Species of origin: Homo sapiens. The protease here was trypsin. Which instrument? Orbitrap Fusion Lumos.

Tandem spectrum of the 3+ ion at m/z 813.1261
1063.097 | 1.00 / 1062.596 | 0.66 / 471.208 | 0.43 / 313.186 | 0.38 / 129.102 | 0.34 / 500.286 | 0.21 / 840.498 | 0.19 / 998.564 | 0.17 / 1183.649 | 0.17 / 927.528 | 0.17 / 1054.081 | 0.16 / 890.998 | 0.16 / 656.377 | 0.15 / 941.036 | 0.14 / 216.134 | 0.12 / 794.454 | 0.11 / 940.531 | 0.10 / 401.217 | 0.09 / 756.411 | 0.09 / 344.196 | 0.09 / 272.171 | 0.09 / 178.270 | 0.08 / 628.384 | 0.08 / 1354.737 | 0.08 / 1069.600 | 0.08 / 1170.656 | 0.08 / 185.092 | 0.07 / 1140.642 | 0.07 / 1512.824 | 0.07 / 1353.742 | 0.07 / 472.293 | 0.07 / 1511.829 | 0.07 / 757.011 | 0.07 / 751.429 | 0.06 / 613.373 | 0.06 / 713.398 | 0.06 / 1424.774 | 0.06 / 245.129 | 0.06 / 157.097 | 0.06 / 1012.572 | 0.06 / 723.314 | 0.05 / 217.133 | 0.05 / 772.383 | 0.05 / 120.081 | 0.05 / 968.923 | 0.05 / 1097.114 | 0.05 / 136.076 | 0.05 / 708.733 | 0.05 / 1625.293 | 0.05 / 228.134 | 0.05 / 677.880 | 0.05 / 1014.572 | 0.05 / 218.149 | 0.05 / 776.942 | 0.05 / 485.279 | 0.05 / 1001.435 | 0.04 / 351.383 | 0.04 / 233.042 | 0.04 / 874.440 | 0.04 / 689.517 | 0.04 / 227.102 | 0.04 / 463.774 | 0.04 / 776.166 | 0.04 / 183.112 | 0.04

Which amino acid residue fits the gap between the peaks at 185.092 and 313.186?
The gap is 128.094, which matches lysine (K), residue mass 128.095.

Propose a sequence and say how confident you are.
PSKPFVGVLSAGINAASPNK[Acetyl]ELAK (confidence 0.85)

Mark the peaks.
120.08 [Imm-F]; 129.10 [y1-H2O]; 157.10 [b3²⁺]; 185.09 [b2]; 218.15 [y2]; 313.19 [b3]; 344.20 [int. PFV]; 401.22 [int. PFVG]; 472.29 [int. KPFV]; 500.29 [y9²⁺]; 613.37 [int. PFVGVL]; 628.38 [a6]; 656.38 [b6]; 677.88 [y13²⁺]; 713.40 [b7]; 794.45 [b8-H2O]; 941.04 [y19²⁺]; 1012.57 [b10]; 1014.57 [y20²⁺]; 1054.08 [b21²⁺]; 1063.10 [y21²⁺]; 1140.64 [b12]; 1170.66 [y23²⁺]; 1354.74 [y13]; 1512.82 [y15]

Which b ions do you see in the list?
b2, b3, b6, b7, b10, b12 and b21.

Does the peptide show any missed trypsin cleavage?
Missed cleavages: none.